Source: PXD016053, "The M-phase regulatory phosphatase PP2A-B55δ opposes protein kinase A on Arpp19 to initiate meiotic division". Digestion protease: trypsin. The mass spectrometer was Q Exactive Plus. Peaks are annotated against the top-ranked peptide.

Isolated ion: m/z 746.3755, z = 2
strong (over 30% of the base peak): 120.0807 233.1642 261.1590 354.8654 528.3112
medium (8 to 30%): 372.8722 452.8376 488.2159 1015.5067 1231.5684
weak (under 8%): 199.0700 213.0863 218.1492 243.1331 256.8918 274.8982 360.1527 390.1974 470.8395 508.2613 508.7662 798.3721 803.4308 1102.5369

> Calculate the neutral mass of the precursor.
Mass (neutral) 1490.736 Da, computed as (m/z − 1.00728) × 2.

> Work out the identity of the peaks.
{"y2": 218.15, "y5": 528.31, "y7": 803.43, "y9": 1015.51, "y9^2+": 508.26, "y10": 1102.54, "y11": 1231.57, "b2": 261.16, "b3": 390.20, "a2": 233.16, "internal-PD": 213.09, "internal-LE": 243.13, "internal-PDF": 360.15, "immonium F": 120.08, "y9^2+ M+1": 508.77}

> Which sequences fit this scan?
FLESPDFQPNVAK
How sure: 0.99
Other possibilities: nothing close

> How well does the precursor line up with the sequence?
The m/z calculates to 746.3775, so the error is -2.7 ppm.